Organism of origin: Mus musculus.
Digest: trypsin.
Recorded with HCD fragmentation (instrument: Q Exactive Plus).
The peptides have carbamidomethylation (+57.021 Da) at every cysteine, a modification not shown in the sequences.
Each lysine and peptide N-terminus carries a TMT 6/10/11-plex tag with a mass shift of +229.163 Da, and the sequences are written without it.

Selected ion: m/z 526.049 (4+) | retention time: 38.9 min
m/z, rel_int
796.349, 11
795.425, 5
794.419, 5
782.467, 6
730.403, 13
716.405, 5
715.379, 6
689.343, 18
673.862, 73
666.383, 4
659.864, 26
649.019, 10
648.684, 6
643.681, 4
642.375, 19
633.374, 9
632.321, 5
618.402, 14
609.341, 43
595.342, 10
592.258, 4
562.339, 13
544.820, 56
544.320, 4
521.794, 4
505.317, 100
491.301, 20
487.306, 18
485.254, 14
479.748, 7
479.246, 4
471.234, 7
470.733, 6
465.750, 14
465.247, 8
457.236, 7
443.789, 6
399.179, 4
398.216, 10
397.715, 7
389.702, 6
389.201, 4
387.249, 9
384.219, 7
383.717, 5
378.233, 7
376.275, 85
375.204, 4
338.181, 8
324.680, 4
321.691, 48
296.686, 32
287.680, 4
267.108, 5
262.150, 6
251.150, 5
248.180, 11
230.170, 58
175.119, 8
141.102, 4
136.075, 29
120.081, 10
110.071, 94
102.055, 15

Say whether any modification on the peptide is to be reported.
Modifications to report: none.

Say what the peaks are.
376.275: y1
505.317: y2
642.375: y3
321.691: y3^2
378.233: y4^2
387.249: b3^2
443.789: b4^2
487.306: b5^2
544.820: b6^2
609.341: b7^2
673.862: b8^2
730.403: b9^2
521.794: precursor-NH3^4
251.150: int. LH
267.108: int. HE
102.055: Imm-E
110.071: Imm-H
230.170: cleaved tag

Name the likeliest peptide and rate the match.
GKELSDEELHEK
Probability correct: 99%